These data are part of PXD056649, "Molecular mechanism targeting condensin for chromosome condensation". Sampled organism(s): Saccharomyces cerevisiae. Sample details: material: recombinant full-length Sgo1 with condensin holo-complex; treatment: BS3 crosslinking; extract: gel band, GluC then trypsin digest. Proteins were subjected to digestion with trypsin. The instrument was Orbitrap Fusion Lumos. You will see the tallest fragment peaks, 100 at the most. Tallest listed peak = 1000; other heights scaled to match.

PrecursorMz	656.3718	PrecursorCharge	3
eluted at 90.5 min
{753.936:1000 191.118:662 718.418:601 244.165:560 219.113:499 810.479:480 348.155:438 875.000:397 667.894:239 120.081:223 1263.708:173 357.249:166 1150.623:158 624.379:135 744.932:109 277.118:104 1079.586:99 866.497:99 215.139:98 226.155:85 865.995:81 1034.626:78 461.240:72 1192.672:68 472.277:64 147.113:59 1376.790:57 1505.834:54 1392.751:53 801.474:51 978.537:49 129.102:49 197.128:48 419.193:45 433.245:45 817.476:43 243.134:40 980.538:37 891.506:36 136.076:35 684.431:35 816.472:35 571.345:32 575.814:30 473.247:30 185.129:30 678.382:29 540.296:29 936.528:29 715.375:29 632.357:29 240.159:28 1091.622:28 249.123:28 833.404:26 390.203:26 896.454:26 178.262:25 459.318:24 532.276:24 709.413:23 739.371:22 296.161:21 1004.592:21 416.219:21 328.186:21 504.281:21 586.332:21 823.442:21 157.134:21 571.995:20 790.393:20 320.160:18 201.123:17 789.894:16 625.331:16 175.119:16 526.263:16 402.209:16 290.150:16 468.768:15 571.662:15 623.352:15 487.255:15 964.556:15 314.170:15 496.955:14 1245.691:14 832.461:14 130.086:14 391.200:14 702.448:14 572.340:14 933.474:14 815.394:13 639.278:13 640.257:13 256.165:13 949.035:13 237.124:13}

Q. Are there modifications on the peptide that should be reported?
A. The answer is no.

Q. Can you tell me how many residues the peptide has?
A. The peptide has 19 residues.

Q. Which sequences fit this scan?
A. AFEIATSGRPGPVLVDLPK, confident

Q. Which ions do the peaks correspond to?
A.
immonium F 120.081
y1-H2O 129.102
y1-NH3 130.086
y1 147.113
IA-CO internal 157.134
IA internal 185.129
a2 191.118
PV internal 197.128
EI-CO internal 215.139
b2 219.113
y2-H2O 226.155
EI internal 243.134
y2 244.165
FE-CO internal 249.123
FE internal 277.118
EIA-H2O internal 296.161
EIA internal 314.170
a3 320.160
LVD internal 328.186
b3 348.155
y3 357.249
FEI internal 390.203
TSGR internal 402.209
a4 433.245
b4 461.240
y4 472.277
a5 504.281
b5 532.276
y5 571.345
y12(2+) 624.379
y13(2+) 667.894
y6 684.431
y14-H2O(2+) 709.413
y14(2+) 718.418
y15-H2O(2+) 744.932
y15(2+) 753.936
y16-H2O(2+) 801.474
y16(2+) 810.479
y17-H2O(2+) 865.995
y17-H2O(2+) iso1 866.497
y17(2+) 875.000
b9 933.474
y10 1034.626

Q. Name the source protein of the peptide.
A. Acetolactate synthase catalytic subunit, mitochondrial (ILV2, P07342), residues 233 to 251.

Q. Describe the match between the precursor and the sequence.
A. Against the calculated m/z of 656.3702, the error is +2.4 ppm.

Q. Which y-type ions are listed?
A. y1, y2, y3, y4, y5, y6, y10, y12, y13, y14, y15, y16 and y17.